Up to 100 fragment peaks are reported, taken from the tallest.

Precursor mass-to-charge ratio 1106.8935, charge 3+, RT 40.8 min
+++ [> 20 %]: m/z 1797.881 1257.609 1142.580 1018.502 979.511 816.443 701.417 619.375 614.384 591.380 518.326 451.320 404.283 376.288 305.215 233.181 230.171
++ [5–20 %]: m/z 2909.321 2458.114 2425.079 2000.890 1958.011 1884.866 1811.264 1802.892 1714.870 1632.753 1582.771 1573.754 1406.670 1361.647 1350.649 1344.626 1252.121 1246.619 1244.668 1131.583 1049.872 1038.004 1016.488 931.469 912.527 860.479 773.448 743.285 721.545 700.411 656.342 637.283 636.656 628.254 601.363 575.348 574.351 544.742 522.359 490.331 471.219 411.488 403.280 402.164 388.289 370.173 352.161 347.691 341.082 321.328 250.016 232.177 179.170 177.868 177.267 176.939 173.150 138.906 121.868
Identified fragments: 305.22 (whole tag), 370.17 (int. NTPG), 376.29 (a1), 402.16 (int. GSQE), 404.28 (b1), 451.32 (y1), 471.22 (int. PSSAQ), 490.33 (a2), 518.33 (b2), 591.38 (a3), 601.36 (b3-H2O), 614.38 (y2), 619.38 (b3), 628.25 (int. PGSQEE), 701.42 (y3), 773.45 (b5), 816.44 (y4), 860.48 (b6), 931.47 (y5), 979.51 (y15(2+)), 1018.50 (y6), 1038.00 (b17(2+)), 1131.58 (y7), 1142.58 (b19-NH3(2+)), 1244.67 (y8), 1246.62 (b9), 1252.12 (b21(2+)), 1344.63 (b10-NH3), 1350.65 (y22(2+)), 1361.65 (b10), 1714.87 (y13), 1958.01 (y15)
Candidate: (+304.21)-VNTPGSQEEDSRPSSAQLLSDDSYK(+304.21), 99%
PTMs: a TMTpro tag on the N-terminus and a TMTpro tag on K25 | Error: +2.4 ppm | Intensity explained: 67% | Backbone bonds with an ion: 16 of 24 | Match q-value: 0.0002 | Source protein: Ankyrin 3 (Ank3, A0ABK0M8U1) | Species: Rattus norvegicus | Measured neutral mass: 3317.659 Da | Stretches of unproven order: P4-G5, Q7-E9, S11-R12, P13-Q17

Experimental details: This one is from Rattus norvegicus. Sample conditions: material: whole brain. Proteins were proteolysed with trypsin. Mass spectrometer Orbitrap Fusion, fragmentation HCD.